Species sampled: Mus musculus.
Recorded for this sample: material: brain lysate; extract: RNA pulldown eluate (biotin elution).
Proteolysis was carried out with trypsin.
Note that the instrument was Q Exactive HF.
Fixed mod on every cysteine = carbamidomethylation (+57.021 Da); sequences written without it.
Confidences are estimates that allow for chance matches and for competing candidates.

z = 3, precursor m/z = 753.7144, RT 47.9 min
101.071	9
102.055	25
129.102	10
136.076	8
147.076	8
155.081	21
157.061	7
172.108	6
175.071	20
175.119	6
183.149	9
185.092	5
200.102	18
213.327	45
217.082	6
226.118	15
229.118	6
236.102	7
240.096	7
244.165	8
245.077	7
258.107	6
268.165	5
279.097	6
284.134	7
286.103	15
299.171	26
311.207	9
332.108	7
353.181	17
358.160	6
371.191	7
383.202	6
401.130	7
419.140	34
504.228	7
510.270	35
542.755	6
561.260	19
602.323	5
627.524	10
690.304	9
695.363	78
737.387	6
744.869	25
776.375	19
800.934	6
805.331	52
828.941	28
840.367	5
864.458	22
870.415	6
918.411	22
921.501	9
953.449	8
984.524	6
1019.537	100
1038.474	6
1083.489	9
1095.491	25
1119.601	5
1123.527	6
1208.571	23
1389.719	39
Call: SSEDLAGPLPSSVPSSTTSSKPK [very likely, 90%]
Elemental formula: C95H159N25O38
Explained intensity: 53%
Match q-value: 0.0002
Species: Mus musculus
Order not fixed by the main ion series: E3-D4, G7-L9, P10-V13, P14-K21, P22-K23
Explained peaks:
imm. E: 102.055
y1-H2O+: 129.102
a2+: 147.076
internal GP: 155.081
b2-H2O+: 157.061
b2+: 175.071
internal PS: 185.092
internal SE: 217.082
internal AGP: 226.118
internal DL: 229.118
y2+: 244.165
internal ED: 245.077
internal GPL: 268.165
b3-H2O+: 286.103
internal SED: 332.108
internal EDL: 358.160
internal PSSV: 371.191
b4-H2O+: 401.130
b4+: 419.140
y10++: 510.270
y14++: 695.363
y17++: 828.941
y18++: 864.458
b9+: 870.415
y10+: 1019.537
b12-H2O+: 1123.527
y14+: 1389.719